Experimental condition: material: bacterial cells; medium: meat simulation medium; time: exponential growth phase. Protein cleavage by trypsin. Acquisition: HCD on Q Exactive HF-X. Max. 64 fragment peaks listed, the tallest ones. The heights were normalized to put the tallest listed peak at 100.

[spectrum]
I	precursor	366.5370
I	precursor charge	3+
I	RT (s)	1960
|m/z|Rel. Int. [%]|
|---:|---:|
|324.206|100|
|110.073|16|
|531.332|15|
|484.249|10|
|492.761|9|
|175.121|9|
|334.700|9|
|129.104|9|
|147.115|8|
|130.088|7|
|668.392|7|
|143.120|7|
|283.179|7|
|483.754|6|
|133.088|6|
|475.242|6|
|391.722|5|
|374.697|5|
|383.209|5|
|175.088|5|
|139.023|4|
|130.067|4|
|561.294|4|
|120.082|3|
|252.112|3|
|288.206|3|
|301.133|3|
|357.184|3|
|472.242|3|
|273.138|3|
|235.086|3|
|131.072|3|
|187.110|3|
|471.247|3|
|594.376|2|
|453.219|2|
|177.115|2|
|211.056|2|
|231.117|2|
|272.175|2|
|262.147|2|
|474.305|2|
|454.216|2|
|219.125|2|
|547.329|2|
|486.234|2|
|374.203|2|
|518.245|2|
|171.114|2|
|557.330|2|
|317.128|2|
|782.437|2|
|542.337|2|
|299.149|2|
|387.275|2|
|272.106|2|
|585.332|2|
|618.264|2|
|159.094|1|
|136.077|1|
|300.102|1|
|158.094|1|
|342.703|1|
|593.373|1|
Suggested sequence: LW[Oxidation]NHGSVIR
Est. probability: 0.90
Modifications: oxidation on W2
Chemical formula: C49H76N16O13
Precursor error: +10.4 ppm
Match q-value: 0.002
From protein: Decarboxylating 6-phosphogluconate dehydrogenase (gnd, A0AB35G114)
Species: Leuconostoc gelidum
Precursor neutral mass: 1096.589 Da
Order not fixed by the main ion series: none
Fragment matches: 110.073 is imm. H; 158.094 is y1-NH3; 159.094 is imm. W; 175.121 is y1; 288.206 is y2; 334.700 is y6^2; 383.209 is y7-NH3^2; 387.275 is y3; 391.722 is y7^2; 474.305 is y4; 483.754 is y8-H2O^2; 484.249 is y8-NH3^2; 492.761 is y8^2; 531.332 is y5; 668.392 is y6; 782.437 is y7